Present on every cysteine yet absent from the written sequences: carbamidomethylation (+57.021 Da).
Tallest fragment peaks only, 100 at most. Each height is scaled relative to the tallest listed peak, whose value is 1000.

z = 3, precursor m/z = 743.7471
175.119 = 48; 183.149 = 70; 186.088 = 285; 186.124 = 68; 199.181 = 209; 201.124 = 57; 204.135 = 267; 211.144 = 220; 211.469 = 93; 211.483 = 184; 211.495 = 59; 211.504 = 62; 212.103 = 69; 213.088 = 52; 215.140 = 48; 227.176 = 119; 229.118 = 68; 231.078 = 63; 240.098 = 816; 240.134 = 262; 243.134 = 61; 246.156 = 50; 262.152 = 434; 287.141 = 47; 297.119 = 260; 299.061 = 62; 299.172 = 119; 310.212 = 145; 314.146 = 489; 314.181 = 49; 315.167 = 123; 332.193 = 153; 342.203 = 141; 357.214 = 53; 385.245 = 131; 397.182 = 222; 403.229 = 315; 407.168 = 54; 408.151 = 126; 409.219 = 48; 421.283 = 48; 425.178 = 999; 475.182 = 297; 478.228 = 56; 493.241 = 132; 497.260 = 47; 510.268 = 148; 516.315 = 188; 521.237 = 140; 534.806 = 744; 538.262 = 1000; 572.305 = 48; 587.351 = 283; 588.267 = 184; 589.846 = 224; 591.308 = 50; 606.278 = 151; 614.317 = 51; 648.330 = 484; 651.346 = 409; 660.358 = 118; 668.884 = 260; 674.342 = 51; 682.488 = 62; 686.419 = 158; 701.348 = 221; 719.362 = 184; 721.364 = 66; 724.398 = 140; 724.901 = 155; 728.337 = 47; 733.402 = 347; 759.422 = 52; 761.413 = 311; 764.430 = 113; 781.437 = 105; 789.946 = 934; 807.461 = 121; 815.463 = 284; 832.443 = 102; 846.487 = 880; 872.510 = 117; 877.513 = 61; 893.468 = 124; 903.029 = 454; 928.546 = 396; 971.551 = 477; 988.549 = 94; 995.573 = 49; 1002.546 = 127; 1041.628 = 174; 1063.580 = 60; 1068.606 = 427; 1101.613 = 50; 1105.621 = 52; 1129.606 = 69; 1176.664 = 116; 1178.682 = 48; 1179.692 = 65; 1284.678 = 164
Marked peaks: 204.135 is y2, 332.193 is y3, 403.229 is y4, 516.315 is y5, 587.351 is y6, 686.419 is y7, 815.463 is y8, 928.546 is y9, 1041.628 is y10, 1178.682 is y11, 589.846 is y11 2+, 668.884 is y13 2+, 733.402 is y14 2+, 789.946 is y15 2+, 846.487 is y16 2+, 903.029 is y17 2+, 995.573 is y19 2+, 240.098 is b2, 297.119 is b3, 425.178 is b4, 538.262 is b5, 651.346 is b6, 764.430 is b7, 893.468 is b8, 186.124 is y2-H2O, 314.181 is y3-H2O, 315.167 is y3-NH3, 724.398 is y14-H2O 2+, 781.437 is y15-NH3 2+, 407.168 is b4-H2O, 408.151 is b4-NH3, 521.237 is b5-NH3, 212.103 is a2, 397.182 is a4, 510.268 is a5, 186.088 is int. QG, 199.181 is int. LL-CO, 201.124 is int. EV-CO, 215.140 is int. LE-CO, 227.176 is int. LL, 229.118 is int. EV, 243.134 is int. LE, 299.172 is int. GQL, 314.146 is int. QGQ, 342.203 is int. LEV, 409.219 is int. GTHL, 724.901 is y14-H2O 2+ isotope, 1179.692 is y11 isotope
Proposed peptide: (-17.03)-QQGQLLLEGTHLLEVALAQGK (99%)
Calculated mass: 2228.2165 Da; Precursor error: +1.3 ppm; Share of listed intensity explained: 62%; From protein: Uncharacterized tRNA/rRNA methyltransferase slr1673 (slr1673, P74261); Residues: 33-53; Organism: Synechocystis sp.; Residues the ladder does not order: Q1-Q2, G9-T10, G20-K21

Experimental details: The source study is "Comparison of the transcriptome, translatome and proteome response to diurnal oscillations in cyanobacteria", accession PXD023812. The sample derives from Synechocystis sp. PCC 6803 substr. GT-I. Experimental condition: strain: PCC 6803 substrain GT-I; material: cells; medium: BG-11; setting: turbidostat photobioreactor, artificial day-night light regime, 7% CO2. The protease used was trypsin. Setup: Q Exactive HF, HCD.